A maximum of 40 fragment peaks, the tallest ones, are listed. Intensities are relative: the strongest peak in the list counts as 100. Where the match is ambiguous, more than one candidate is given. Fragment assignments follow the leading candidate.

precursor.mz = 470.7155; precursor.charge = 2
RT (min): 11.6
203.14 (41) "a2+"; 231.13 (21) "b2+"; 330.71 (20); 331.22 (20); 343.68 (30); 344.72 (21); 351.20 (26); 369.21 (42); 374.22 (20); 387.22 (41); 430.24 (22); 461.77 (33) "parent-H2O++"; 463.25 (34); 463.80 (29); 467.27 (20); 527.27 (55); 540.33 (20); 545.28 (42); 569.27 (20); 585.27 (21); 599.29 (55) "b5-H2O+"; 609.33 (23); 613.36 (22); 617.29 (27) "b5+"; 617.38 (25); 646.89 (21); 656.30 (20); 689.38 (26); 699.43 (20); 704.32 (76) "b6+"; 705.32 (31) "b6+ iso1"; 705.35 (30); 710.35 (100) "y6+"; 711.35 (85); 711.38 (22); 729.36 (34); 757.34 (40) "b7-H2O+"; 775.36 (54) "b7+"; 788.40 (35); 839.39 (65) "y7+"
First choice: TEEKESAF
Assignment confidence: confident, 99%
Competing matches: none found
Molecular formula: C40H61N9O17; Theoretical neutral mass: 939.4185 Da; Mass error: -2.2 ppm; Backbone bonds with an ion: 5 of 7; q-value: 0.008

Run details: The material is from Homo sapiens. The sample: material: neural retina; clinical group: healthy (no visual impairment). Digest: chymotrypsin. Spectrometer: timsTOF Pro 2. Fragment masses are of low resolution, good to about 0.5 m/z.